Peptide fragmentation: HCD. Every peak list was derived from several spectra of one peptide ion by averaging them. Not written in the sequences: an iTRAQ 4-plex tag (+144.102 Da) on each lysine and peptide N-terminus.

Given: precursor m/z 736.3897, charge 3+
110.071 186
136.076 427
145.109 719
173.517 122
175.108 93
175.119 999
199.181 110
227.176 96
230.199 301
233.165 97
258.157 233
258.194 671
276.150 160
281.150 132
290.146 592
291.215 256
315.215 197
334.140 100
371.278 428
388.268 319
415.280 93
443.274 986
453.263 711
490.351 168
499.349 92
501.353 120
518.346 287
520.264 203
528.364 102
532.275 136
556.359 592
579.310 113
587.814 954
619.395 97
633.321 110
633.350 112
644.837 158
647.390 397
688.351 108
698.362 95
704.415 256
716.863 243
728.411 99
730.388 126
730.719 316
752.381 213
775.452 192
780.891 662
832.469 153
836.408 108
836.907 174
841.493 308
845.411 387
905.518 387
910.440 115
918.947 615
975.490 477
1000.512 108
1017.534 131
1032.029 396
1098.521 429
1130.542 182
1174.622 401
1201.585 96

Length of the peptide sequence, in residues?
It contains 18 residues.

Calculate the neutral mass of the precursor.
First m/z − 1.00728, then × 3: 2206.147 Da.

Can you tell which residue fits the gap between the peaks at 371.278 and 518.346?
Gap of 147.068 observed, consistent with residue mass 147.068 for phenylalanine (F).

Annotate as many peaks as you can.
- y1, 175.119
- y2, 290.146
- y4, 532.275
- y5, 633.321
- y6, 905.518
- y6++, 453.263
- y9, 1174.622
- y9++, 587.814
- y10++, 644.837
- y11++, 688.351
- y12++, 716.863
- y13++, 752.381
- y14++, 780.891
- y15++, 845.411
- y16++, 918.947
- y17++, 975.490
- b1, 258.194
- b2, 371.278
- b3, 518.346
- b4, 647.390
- b5, 704.415
- b6, 775.452
- b7, 832.469
- y15-H2O++, 836.408
- y15-NH3++, 836.907
- y16-NH3++, 910.440
- a1, 230.199
- a3, 490.351
- a4, 619.395
- precursor-H2O+++, 730.388
- precursor-NH3+++, 730.719
- int. FEG, 334.140
- whole tag, 145.109

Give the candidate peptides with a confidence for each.
- LLFEGAGSNPGDKTLEDR (confidence 99%)

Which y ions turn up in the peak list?
y1, y2, y4, y5, y6, y9, y10, y11, y12, y13, y14, y15, y16 and y17.